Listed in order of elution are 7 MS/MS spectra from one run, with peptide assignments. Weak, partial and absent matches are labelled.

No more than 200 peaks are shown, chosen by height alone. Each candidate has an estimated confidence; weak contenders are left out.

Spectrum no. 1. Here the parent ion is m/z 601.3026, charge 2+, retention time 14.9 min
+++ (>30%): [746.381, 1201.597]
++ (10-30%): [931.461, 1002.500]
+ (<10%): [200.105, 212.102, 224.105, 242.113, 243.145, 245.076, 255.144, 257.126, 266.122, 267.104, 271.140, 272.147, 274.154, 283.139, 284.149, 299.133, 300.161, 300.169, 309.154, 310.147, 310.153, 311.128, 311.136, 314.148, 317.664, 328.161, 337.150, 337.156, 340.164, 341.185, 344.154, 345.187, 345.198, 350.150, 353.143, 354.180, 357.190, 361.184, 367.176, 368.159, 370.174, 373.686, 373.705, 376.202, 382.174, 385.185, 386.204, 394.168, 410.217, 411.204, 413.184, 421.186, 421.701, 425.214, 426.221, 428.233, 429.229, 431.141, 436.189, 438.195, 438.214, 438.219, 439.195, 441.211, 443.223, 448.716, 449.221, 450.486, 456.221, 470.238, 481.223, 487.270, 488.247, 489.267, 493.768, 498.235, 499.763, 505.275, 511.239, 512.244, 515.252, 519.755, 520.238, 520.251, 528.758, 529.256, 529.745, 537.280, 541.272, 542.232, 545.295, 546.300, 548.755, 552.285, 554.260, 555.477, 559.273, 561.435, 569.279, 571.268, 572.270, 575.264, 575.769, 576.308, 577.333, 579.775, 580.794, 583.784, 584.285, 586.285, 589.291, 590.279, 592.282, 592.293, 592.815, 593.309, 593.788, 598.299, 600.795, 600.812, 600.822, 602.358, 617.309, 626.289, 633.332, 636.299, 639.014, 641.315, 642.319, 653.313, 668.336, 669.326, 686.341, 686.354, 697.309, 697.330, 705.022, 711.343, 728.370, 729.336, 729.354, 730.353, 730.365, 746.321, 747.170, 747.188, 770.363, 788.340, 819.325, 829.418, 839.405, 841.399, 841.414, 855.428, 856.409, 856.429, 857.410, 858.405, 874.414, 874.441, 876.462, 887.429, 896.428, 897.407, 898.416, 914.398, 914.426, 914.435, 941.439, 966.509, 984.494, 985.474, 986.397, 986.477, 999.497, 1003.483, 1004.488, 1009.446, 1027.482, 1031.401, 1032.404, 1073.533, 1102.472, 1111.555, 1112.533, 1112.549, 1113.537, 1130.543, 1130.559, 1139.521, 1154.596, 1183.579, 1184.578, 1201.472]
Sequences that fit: none found

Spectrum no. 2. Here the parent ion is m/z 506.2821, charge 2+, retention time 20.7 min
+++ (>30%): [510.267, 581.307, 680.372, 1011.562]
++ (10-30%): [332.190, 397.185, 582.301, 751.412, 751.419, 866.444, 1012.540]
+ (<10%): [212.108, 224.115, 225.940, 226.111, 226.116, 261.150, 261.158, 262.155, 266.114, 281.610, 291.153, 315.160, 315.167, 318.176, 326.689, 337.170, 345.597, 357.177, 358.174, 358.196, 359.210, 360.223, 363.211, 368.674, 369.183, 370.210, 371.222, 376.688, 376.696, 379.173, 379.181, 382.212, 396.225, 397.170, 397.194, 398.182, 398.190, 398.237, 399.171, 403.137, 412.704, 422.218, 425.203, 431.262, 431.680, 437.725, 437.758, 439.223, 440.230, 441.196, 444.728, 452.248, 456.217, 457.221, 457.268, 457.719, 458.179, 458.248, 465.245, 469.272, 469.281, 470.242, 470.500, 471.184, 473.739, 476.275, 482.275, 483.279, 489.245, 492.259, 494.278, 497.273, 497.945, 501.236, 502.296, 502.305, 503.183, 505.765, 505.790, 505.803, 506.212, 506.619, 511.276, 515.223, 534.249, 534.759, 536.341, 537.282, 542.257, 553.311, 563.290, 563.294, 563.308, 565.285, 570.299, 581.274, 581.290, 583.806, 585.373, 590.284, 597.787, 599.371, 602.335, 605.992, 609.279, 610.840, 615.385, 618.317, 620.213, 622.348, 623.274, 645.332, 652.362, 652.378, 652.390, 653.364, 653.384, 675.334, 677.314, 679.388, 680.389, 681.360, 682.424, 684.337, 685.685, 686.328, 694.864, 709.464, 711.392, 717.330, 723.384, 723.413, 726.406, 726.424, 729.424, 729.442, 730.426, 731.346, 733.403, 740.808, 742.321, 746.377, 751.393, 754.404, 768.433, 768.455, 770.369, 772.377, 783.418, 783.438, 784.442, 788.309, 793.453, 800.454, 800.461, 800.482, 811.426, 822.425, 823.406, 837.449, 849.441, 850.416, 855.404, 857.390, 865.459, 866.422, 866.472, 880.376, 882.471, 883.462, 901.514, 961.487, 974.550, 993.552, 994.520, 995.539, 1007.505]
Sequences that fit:
#1 QT[Dehydrated]ANIAVANK, moderate
Peak assignments: y2 +NK = 261.158; y3 +A = 332.190; y4 +V = 431.262; y5 +A = 502.296; y6 +I = 615.385; y7 +N = 729.424; y8 +A = 800.461; b4 = 397.185; b5 +I = 510.267; b6 +A = 581.307; b7 +V = 680.372; b8 +A = 751.412; b9 +N = 865.459; y3-NH3 = 315.167; y8-NH3 = 783.438; b3-NH3 = 266.114; b4-H2O = 379.173; b5-H2O = 492.259; b6-H2O = 563.294; b8-H2O = 733.403; a5 = 482.275; a6 = 553.311; a7 = 652.378; a8 = 723.413; prec-H2O^2 = 497.273; prec = 1011.562; int ANIA = 370.210; int NIAV = 398.237; b4 M+1 = 398.190; a7 M+1 = 653.384; y7 M+1 = 730.426; y8-NH3 M+1 = 784.442

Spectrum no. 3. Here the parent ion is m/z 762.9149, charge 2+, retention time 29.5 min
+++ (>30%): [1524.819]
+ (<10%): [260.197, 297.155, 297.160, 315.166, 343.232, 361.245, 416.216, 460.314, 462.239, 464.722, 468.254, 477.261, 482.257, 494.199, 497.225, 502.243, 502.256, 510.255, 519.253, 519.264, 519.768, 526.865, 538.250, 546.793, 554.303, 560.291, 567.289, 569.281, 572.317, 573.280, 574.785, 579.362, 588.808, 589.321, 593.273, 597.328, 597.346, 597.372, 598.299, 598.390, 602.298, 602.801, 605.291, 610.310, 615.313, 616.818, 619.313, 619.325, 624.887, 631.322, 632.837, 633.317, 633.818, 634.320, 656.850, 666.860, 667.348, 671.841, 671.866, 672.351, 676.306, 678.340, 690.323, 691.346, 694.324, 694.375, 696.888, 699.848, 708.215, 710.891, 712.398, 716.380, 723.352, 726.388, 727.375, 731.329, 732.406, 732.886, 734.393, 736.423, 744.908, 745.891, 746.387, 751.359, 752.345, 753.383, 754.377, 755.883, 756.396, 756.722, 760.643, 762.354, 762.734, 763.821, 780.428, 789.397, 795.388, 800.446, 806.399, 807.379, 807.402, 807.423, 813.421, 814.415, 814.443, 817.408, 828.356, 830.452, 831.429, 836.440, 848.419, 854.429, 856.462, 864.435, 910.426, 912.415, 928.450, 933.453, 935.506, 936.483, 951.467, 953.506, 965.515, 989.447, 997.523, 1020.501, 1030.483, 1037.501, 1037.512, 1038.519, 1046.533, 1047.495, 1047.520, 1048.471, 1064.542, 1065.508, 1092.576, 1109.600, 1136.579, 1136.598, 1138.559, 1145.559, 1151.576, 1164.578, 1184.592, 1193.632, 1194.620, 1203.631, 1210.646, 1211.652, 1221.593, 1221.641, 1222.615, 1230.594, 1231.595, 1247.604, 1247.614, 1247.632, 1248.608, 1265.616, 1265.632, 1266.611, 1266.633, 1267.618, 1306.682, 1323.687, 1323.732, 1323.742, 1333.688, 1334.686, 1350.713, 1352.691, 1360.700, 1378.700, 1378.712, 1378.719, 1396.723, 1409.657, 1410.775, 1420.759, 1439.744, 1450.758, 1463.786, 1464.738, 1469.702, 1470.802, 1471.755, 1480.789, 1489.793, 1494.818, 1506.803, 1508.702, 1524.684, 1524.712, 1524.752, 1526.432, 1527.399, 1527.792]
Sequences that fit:
#1 NSITRPGSDHVTLK, strong
Theoretical neutral mass: 1523.8056 Da; Mass error: +6.3 ppm; Share of listed intensity explained: 84%; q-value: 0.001; Specificity: one end was not made by the enzyme
Peak assignments: y2 +LK = 260.197; y3 +T = 361.245; y4 +V = 460.314; y5 +H = 597.372; y6 +D = 712.398; y8 +GS = 856.462; y9 +P = 953.506; y9^2 = 477.261; y10 +R = 1109.600; y11 +T = 1210.646; y12 +I = 1323.742; y13 +S = 1410.775; b3 +NSI = 315.166; b4 +T = 416.216; b5 +R = 572.317; b7 +PG = 726.388; b8 +S = 813.421; b9 +D = 928.450; b10 +H = 1065.508; b11 +V = 1164.578; b12 +T = 1265.632; b12^2 = 633.317; b13 +L = 1378.712; y3-H2O = 343.232; y5-H2O = 579.362; y9-NH3 = 936.483; y9-H2O^2 = 468.254; y10-NH3 = 1092.576; y10-NH3^2 = 546.793; y11-NH3 = 1193.632; y13-H2O^2 = 696.888; b3-H2O = 297.155; b5-H2O = 554.303; b10-H2O = 1047.495; b12-H2O = 1247.614; b13-H2O = 1360.700; a10 = 1037.512; a11 = 1136.579; a13 = 1350.713; prec = 1524.819; b12^2 M+1 = 633.818; b12^2 M+2 = 634.320; y11 M+1 = 1211.652; b12-H2O M+1 = 1248.608; b12 M+1 = 1266.633

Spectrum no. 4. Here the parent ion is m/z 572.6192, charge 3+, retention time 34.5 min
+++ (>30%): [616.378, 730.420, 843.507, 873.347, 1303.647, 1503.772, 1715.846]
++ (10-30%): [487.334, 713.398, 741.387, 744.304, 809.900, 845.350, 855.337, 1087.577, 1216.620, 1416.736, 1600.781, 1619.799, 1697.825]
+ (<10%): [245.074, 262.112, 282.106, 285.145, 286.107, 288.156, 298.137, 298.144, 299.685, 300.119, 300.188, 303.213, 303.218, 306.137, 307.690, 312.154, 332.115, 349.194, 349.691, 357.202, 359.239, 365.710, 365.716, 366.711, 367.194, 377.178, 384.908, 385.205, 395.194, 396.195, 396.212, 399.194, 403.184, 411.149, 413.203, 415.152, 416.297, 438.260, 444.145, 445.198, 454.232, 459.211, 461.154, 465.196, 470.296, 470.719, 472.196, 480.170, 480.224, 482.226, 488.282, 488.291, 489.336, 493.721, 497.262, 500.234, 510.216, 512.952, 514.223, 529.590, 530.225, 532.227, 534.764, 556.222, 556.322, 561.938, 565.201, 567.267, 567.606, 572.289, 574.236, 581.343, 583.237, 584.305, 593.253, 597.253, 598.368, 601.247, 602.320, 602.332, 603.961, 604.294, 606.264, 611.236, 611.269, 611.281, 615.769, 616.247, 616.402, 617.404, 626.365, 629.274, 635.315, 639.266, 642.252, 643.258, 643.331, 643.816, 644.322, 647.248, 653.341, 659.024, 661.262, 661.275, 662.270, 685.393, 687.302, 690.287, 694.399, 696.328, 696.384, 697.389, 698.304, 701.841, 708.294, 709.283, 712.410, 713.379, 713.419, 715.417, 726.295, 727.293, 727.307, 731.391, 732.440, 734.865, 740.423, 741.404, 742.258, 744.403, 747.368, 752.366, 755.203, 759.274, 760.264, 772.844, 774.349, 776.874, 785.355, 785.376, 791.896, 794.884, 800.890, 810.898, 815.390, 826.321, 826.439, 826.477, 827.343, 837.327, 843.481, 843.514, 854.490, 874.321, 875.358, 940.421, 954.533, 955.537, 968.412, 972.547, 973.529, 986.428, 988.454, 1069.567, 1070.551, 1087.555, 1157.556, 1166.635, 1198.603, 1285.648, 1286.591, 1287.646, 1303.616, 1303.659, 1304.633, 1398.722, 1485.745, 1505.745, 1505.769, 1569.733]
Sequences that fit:
#1 PDSISEDEINEALRK, very strong
Theoretical neutral mass: 1714.8374 Da; Mass error: -0.9 ppm; Share of listed intensity explained: 69%; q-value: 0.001; Specificity: one end was not made by the enzyme
Peak assignments: y2 +RK = 303.213; y3 +L = 416.297; y4 +A = 487.334; y5 +E = 616.378; y6 +N = 730.420; y6^2 = 365.710; y7 +I = 843.507; y8 +E = 972.547; y9 +D = 1087.577; y10 +E = 1216.620; y11 +S = 1303.647; y12 +I = 1416.736; y13 +S = 1503.772; y14^2 +D = 809.900; b3 +PDS = 300.119; b4 +I = 413.203; b5 +S = 500.234; b6 +E = 629.274; b7 +D = 744.304; b8 +E = 873.347; b9 +I = 986.428; b14 = 1569.733; b14^2 = 785.376; y5-H2O = 598.368; y5-H2O^2 = 299.685; y6-H2O = 712.410; y6-NH3 = 713.398; y6-NH3^2 = 357.202; y7-NH3 = 826.477; y8-H2O = 954.533; y9-H2O = 1069.567; y9-NH3 = 1070.551; y10-H2O = 1198.603; y11-H2O = 1285.648; y11-NH3^2 = 643.816; y12-H2O = 1398.722; y13-H2O = 1485.745; y14-H2O = 1600.781; y14-H2O^2 = 800.890; b3-H2O = 282.106; b4-H2O = 395.194; b5-H2O = 482.226; b6-H2O = 611.269; b7-H2O = 726.295; b8-H2O = 855.337; b9-H2O = 968.412; a4 = 385.205; a8 = 845.350; prec = 1715.846; int SIS = 288.156; int DSIS = 403.184; int SEDE = 461.154; y5-H2O^2 M+1 = 300.188; y11-NH3^2 M+1 = 644.322; y6-H2O M+1 = 713.419; b7-H2O M+1 = 727.293; y8-H2O M+1 = 955.537

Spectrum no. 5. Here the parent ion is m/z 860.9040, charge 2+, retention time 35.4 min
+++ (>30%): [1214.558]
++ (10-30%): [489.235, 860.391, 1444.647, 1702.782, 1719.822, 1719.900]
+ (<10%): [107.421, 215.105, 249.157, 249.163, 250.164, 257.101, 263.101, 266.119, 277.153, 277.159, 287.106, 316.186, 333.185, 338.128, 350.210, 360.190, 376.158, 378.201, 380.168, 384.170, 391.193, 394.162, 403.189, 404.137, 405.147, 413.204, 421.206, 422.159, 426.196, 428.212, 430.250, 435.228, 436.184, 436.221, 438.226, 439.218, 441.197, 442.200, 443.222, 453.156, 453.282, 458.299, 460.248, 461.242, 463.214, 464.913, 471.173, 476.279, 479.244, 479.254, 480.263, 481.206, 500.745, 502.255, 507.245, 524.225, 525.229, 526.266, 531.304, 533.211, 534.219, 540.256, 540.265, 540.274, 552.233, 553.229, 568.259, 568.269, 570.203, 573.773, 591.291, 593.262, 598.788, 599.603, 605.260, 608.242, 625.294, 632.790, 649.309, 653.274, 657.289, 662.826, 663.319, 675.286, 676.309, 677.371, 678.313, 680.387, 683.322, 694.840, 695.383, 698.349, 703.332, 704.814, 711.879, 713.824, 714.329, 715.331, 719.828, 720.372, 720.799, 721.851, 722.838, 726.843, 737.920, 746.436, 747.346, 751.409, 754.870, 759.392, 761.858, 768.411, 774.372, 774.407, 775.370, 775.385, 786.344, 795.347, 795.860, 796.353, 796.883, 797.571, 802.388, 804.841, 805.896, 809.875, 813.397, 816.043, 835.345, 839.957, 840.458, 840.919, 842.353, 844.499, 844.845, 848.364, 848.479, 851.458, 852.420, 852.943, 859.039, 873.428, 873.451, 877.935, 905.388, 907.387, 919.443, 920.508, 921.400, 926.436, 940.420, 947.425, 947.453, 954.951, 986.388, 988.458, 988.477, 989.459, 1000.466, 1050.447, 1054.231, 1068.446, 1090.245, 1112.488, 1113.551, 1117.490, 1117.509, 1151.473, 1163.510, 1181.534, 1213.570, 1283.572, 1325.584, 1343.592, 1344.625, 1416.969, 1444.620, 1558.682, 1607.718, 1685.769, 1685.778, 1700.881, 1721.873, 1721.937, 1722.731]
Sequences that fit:
#1 LYTQ[Deamidated]PEDVAYTYEK, very strong
Theoretical neutral mass: 1719.7879 Da; Mass error: +3.2 ppm; Share of listed intensity explained: 52%; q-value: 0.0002
Peak assignments: y3 +YEK = 439.218; y4 +T = 540.265; y5 +Y = 703.332; y6 +A = 774.372; y7 +V = 873.428; y8 +D = 988.458; y9 +E = 1117.509; y10 +P = 1214.558; y11 +Q[Deamidated] = 1343.592; y12 +T = 1444.647; y12^2 = 722.838; y13 +Y = 1607.718; b2 +LY = 277.153; b3 +T = 378.201; b4 +Q[Deamidated] = 507.245; b7 +PED = 848.364; b8 +V = 947.453; b10 +AY = 1181.534; y3-H2O = 421.206; y7-H2O^2 = 428.212; y10-H2O^2 = 598.788; y11-H2O = 1325.584; y12-H2O^2 = 713.824; y13-H2O^2 = 795.347; y13-NH3^2 = 795.860; b3-H2O = 360.190; b4-H2O = 489.235; b9-H2O = 1000.466; b10-H2O = 1163.510; a2 = 249.163; a3 = 350.210; a8 = 919.443; int YTQ[Deamidated] = 394.162; int PEDV = 441.197; int Q[Deamidated]PED = 471.173; y12-H2O^2 M+1 = 714.329; y6 M+1 = 775.370; y8 M+1 = 989.459

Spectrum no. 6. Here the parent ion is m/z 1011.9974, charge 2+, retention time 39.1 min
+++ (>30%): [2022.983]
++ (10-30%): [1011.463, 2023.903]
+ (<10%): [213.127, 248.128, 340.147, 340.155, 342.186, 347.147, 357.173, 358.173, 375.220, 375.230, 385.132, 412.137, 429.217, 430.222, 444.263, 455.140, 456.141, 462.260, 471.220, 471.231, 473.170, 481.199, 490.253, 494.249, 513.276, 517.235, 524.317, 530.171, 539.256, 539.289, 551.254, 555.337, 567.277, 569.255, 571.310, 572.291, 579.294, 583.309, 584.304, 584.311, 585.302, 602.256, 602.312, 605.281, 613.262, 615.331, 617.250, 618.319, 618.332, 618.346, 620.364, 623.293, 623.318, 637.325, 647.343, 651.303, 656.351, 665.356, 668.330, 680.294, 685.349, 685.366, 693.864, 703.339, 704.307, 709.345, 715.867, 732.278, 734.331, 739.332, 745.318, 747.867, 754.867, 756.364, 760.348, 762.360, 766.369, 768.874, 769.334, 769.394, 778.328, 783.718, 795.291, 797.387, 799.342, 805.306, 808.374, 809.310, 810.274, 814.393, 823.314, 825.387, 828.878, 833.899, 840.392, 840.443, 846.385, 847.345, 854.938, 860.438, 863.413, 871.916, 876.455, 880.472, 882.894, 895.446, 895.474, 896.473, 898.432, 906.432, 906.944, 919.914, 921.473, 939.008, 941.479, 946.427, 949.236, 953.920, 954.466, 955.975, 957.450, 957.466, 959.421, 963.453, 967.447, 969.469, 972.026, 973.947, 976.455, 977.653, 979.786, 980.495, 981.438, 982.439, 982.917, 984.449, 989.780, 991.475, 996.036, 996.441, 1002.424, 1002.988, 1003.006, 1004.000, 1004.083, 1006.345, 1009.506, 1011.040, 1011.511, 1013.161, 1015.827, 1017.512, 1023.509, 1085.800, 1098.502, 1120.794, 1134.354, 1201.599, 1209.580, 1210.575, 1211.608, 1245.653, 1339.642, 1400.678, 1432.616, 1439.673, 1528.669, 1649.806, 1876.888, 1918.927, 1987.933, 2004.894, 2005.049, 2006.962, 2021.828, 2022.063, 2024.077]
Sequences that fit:
#1 NLQ[Deamidated]NITEWQYNKDLDK, weak
#2 NLQN[Deamidated]ITEWQYNKDLDK, very weak
#3 N[Deamidated]LQNITEWQYNKDLDK, very weak
Too few site-determining ions to place the modification firmly.
Peak assignments (top candidate): y3 +LDK = 375.220; y4 +D = 490.253; y5 +K = 618.346; y7 +YN = 895.446; y8 +Q = 1023.509; y9 +W = 1209.580; y11 +TE = 1439.673; y13^2 +NI = 833.899; y14^2 +Q[Deamidated] = 898.432; b3 +NLQ[Deamidated] = 357.173; b4 +N = 471.220; b5 +I = 584.304; b6 +T = 685.349; b7 +E = 814.393; b15 = 1876.888; y13-NH3 = 1649.806; y13-NH3^2 = 825.387; b3-NH3 = 340.147; b5-NH3 = 567.277; b6-NH3 = 668.330; prec-H2O^2 = 1003.006; prec = 2022.983; b5 M+1 = 585.302; y9 M+1 = 1210.575

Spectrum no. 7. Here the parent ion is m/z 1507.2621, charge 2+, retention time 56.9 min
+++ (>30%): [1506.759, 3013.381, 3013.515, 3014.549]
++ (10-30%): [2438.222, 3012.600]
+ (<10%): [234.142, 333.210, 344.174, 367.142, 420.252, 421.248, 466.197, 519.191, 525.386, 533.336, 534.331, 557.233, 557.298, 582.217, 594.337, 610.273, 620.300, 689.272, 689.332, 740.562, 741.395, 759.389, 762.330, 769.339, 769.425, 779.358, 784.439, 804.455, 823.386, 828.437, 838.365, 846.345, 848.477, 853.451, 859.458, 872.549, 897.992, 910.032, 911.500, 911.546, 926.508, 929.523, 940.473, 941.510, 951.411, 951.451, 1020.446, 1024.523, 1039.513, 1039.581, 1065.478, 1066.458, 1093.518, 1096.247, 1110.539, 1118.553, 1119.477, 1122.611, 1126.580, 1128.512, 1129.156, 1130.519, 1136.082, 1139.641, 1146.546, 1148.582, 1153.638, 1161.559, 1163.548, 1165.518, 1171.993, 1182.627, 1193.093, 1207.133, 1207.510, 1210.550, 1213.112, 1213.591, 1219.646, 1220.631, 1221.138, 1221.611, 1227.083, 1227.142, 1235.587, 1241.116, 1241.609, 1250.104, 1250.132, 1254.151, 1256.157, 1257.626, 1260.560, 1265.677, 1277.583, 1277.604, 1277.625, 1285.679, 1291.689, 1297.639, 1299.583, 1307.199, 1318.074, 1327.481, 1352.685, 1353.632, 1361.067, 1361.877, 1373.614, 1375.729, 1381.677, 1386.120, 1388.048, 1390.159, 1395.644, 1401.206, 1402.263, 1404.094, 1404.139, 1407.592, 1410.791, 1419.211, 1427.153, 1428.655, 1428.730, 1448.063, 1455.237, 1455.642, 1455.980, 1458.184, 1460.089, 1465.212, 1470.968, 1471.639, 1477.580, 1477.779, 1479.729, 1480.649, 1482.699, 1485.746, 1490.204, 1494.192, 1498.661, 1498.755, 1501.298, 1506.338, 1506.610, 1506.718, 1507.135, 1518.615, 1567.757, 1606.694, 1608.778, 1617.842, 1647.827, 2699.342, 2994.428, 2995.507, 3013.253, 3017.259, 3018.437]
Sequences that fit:
#1 DVVSTYNGDIVNPATGGSLLQSGAYLSVSK via the M+1 peak, moderate
Peak assignments: y2 +SK = 234.142; y3 +V = 333.210; y4 +S = 420.252; y5 +L = 533.336; y9 = 911.500; y25^2 = 1256.157; y27 +ST = 2699.342; b7 = 779.358; b9 +GD = 951.411; b11 +IV = 1163.548; b12 +N = 1277.604; y18-H2O^2 = 859.458; y26-H2O^2 = 1297.639; b7-NH3 = 762.330; b11-NH3 = 1146.546; b12-NH3 = 1260.560; b14-NH3 = 1428.655; prec^2 = 1506.759

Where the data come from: In terms of species, the sample is from Chryseobacterium nematophagum. Recorded for this sample: material: culture supernatant (secreted proteins); time: overnight culture; extract: TCA precipitation. Enzyme used for proteolysis: trypsin. The instrument in this experiment was timsTOF HT.